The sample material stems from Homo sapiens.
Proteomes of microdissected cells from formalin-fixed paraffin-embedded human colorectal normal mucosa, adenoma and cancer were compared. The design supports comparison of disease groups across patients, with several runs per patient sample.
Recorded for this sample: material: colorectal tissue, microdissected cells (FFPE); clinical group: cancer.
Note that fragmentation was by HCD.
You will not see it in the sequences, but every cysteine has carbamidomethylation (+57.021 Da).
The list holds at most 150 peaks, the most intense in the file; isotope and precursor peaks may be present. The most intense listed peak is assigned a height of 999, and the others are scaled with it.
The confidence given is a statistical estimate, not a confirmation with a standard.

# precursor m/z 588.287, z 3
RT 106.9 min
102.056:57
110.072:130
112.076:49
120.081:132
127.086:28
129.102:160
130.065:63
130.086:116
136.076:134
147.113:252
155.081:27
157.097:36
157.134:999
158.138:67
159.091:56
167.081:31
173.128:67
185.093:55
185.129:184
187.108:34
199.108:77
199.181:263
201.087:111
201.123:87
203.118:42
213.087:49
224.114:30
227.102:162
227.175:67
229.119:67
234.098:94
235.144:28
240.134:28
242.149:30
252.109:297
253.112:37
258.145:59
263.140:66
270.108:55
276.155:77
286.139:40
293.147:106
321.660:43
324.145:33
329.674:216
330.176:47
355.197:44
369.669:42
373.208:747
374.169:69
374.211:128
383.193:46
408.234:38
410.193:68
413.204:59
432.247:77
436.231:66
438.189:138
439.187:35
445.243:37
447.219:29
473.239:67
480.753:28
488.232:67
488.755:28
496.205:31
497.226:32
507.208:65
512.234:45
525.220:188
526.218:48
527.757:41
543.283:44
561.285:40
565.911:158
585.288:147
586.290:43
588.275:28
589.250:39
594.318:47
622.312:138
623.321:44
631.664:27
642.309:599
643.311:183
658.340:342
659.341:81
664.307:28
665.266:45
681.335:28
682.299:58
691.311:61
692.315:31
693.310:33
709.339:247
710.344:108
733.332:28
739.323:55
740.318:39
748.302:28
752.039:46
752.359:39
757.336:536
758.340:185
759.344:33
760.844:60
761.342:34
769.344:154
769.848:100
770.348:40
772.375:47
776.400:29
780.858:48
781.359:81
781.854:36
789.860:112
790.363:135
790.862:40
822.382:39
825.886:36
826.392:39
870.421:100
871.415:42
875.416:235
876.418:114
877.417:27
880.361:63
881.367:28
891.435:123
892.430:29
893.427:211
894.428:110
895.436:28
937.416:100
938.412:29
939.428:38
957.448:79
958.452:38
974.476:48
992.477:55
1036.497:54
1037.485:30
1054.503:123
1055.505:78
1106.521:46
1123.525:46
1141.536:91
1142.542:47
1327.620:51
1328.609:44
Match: AIGGHWSPSLDGPDPEK
Chance of being right: 99%
PTMs: none
Chemical formula: C78H115N21O26
Theoretical neutral mass: 1761.8322 Da
Organism: Homo sapiens
Measured neutral mass: 1761.839 Da
Order not shown by the fragments: A1-I2, G4-H5
Labelled peaks:
102.06: E immonium
110.07: H immonium
127.09: internal GP-CO
129.10: y1-H2O
130.09: y1-NH3
147.11: y1
155.08: internal GP
157.10: internal SP-CO
157.13: a2
158.14: a2 M+1
159.09: W immonium
167.08: internal SP-H2O
173.13: internal SL-CO
185.09: internal SP
185.13: b2
187.11: y3^2
199.11: internal PE-CO
201.12: internal SL
213.09: internal PD
227.10: internal PE
229.12: internal LD
242.15: b3
252.11: internal GGH
253.11: internal GGH M+1
258.15: y2-H2O
270.11: internal DGP
276.16: y2
286.14: internal LDG
293.15: y5^2
321.66: y6^2
324.15: internal HW
355.20: y3-H2O
373.21: y3
374.21: y3 M+1
383.19: internal LDGP
408.23: a5
413.20: internal PSLD
436.23: b5
438.19: internal GGHW
447.22: b9^2
488.23: y4
527.76: y10^2
585.29: y5
586.29: y5 M+1
594.32: a6
622.31: b6
623.32: b6 M+1
642.31: y6
643.31: y6 M+1
664.31: y12^2
709.34: b7
710.34: b7 M+1
739.32: y7-H2O
757.34: y7
758.34: y7 M+1
759.34: y7 M+2
780.86: y15-H2O^2
781.36: y15-H2O^2 M+1
781.85: y15-H2O^2 M+2
789.86: y15^2
790.36: y15^2 M+1
790.86: y15^2 M+2
870.42: y8
875.42: b9-H2O
876.42: b9-H2O M+1
877.42: b9-H2O M+2
893.43: b9
894.43: b9 M+1
895.44: b9 M+2
957.45: y9
958.45: y9 M+1
1036.50: y10-H2O
1037.49: y10-NH3
1054.50: y10
1055.51: y10 M+1
1123.53: y11-H2O
1141.54: y11
1142.54: y11 M+1
1327.62: y12